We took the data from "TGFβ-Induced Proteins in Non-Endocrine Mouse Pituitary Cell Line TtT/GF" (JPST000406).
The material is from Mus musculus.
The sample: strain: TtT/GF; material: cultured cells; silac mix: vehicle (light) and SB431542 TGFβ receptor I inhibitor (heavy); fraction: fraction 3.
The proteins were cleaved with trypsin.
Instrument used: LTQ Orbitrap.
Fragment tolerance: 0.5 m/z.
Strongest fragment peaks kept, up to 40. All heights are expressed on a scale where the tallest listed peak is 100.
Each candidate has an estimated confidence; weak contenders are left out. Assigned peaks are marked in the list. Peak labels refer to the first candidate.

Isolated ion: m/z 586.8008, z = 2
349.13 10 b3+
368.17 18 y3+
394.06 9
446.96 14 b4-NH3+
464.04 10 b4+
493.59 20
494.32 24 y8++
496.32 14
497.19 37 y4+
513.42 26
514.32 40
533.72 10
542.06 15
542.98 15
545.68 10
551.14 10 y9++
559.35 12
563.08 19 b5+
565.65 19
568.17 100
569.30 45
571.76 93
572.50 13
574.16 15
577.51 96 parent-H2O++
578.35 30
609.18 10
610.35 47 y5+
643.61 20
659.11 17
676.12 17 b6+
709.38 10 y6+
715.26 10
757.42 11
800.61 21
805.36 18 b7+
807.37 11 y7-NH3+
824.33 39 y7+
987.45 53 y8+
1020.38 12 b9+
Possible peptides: {"ANYDVLESQK[+6.0201]": 0.99}
Mods: a heavy SILAC label on K10; Chemical formula: C44[13C]6H79N13O19; Mass error: +4.6 ppm; Backbone bonds with an ion: 8 of 9; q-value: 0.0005; Protein match: 26S proteasome non-ATPase regulatory subunit 9 (Psmd9, Q9CR00); Taxon: Mus musculus; Measured neutral mass: 1171.587 Da